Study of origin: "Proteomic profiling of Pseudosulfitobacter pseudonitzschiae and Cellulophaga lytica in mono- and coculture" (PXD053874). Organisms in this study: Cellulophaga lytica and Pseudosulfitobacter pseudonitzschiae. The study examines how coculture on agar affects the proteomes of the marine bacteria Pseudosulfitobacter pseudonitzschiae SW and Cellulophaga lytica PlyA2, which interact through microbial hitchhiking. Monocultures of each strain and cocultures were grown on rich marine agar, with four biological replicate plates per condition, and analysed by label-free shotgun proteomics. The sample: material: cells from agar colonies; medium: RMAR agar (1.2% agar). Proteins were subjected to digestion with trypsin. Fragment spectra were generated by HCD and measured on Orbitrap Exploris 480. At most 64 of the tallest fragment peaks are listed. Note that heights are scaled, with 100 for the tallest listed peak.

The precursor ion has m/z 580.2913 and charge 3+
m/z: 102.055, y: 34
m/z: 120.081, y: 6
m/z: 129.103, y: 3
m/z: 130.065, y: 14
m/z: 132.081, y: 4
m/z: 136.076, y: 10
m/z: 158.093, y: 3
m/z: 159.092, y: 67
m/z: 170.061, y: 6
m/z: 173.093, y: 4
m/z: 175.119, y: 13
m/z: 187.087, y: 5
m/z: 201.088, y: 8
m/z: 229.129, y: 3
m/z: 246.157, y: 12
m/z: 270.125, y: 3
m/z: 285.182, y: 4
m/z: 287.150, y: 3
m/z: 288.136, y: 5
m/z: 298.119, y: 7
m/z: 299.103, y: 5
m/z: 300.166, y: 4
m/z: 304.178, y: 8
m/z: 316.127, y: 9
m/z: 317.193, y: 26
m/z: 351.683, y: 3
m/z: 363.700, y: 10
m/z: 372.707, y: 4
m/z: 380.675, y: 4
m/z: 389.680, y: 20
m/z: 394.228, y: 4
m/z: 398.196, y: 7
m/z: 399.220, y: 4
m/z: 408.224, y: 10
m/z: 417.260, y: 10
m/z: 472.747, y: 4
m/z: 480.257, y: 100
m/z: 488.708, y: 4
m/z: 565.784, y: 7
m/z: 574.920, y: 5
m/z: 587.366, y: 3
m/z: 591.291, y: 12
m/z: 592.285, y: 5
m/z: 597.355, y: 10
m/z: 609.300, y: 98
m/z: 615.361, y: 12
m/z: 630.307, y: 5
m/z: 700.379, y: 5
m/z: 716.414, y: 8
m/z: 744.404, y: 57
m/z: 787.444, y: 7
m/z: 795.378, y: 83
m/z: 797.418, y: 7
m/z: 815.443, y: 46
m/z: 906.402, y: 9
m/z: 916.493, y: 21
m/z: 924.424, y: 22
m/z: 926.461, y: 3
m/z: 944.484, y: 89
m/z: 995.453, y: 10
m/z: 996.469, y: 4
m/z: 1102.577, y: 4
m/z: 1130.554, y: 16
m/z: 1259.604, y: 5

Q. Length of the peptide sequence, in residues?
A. A total of 14 residues.

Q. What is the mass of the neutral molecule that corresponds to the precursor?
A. 1737.852 Da, the result of (m/z minus 1.00728) times 3.

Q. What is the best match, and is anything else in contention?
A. FRLPTEAEWEYAAR (99%)

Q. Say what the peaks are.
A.
175.119  y1
246.157  y2
317.193  y3
480.257  y4
609.300  y5
795.378  y6
398.196  y6^2
924.424  y7
995.453  y8
304.178  b2
417.260  b3
615.361  b5
744.404  b6
372.707  b6^2
815.443  b7
408.224  b7^2
944.484  b8
472.747  b8^2
1130.554  b9
565.784  b9^2
1259.604  b10
630.307  b10^2
158.093  y1-17
229.129  y2-17
300.166  y3-17
591.291  y5-18
389.680  y6-17^2
906.402  y7-18
287.150  b2-17
597.355  b5-18
363.700  b6-18^2
399.220  b7-18^2
587.366  a5
716.414  a6
787.444  a7
916.493  a8
173.093  int EA-28
201.088  int EA
288.136  int EW-28
298.119  int EW-18
316.127  int EW
102.055  imm E
120.081  imm F
136.076  imm Y
159.092  imm W